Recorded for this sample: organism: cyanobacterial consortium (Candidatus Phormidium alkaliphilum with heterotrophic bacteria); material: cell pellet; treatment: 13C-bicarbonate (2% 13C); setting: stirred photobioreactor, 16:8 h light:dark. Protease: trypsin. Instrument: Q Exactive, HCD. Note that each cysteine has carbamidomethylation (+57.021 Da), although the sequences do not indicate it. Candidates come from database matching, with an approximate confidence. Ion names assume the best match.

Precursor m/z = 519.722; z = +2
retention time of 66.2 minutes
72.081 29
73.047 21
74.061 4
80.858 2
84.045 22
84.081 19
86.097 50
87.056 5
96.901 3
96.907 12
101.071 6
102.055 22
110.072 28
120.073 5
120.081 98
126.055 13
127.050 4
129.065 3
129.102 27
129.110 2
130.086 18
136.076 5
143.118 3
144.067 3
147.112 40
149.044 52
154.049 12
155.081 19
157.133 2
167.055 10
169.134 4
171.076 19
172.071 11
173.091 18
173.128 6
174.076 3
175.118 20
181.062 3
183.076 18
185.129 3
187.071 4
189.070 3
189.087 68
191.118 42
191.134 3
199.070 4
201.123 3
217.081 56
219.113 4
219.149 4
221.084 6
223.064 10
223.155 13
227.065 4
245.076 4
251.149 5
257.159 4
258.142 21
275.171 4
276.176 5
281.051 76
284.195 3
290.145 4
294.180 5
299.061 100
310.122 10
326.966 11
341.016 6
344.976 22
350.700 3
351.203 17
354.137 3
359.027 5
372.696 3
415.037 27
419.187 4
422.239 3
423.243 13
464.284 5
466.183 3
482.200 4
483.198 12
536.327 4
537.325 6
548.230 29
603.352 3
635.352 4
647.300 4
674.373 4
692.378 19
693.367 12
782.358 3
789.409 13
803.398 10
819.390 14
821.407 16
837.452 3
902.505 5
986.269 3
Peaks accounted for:
  175.118 y1
  290.145 y2
  419.187 y3
  548.230 y4
  647.300 y5
  245.076 b2
  227.065 b2-H2O
  102.055 a1
  217.081 a2
  72.081 imm. V
  84.045 imm. E-H2O
  120.081 imm. F
Assignment: EDFVEEDR (secure)
PTMs: none
Elemental formula: C43H63N11O19
Calculated mass: 1037.4302 Da
Matched intensity: 21%
Backbone bonds with an ion: 6 of 7
Measured neutral mass: 1037.429 Da
Order not fixed by the main ion series: E1-D2